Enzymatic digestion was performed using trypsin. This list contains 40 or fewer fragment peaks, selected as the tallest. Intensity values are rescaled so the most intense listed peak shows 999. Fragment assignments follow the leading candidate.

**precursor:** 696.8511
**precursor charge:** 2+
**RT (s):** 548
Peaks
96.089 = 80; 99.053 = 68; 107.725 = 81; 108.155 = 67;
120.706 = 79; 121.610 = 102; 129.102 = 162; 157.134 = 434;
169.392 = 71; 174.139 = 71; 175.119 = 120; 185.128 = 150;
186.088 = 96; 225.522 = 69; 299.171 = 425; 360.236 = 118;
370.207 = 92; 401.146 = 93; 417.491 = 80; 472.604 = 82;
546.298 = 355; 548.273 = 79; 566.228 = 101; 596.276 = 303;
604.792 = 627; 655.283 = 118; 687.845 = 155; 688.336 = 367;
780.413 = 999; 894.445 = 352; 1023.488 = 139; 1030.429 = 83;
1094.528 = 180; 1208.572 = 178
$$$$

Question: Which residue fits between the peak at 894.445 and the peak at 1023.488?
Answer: The peaks are 129.043 apart, matching glutamate (E) with residue mass 129.043.

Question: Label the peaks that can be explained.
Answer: 175.119 -> y1, 360.236 -> y3, 546.298 -> y5, 780.413 -> y7, 894.445 -> y8, 1023.488 -> y9, 1094.528 -> y10, 1208.572 -> y11, 604.792 -> y11^2+, 185.128 -> b2, 299.171 -> b3, 370.207 -> b4, 596.276 -> b6-NH3, 157.134 -> a2, 687.845 -> precursor-H2O^2+, 688.336 -> precursor-NH3^2+, 186.088 -> int. NA

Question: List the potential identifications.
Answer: AINAENPHGEKGR
Posterior probability: 0.99

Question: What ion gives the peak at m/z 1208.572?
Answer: The signal at m/z 1208.572 is annotated y11: the last 11 residues (NAENPHGEKGR), charge 1+.

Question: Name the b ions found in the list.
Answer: b2, b3 and b4.

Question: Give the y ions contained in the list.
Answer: y1, y3, y5, y7, y8, y9, y10 and y11.

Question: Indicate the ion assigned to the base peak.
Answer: For m/z 780.413, the assignment is y7: the last 7 residues (PHGEKGR), charge 1+.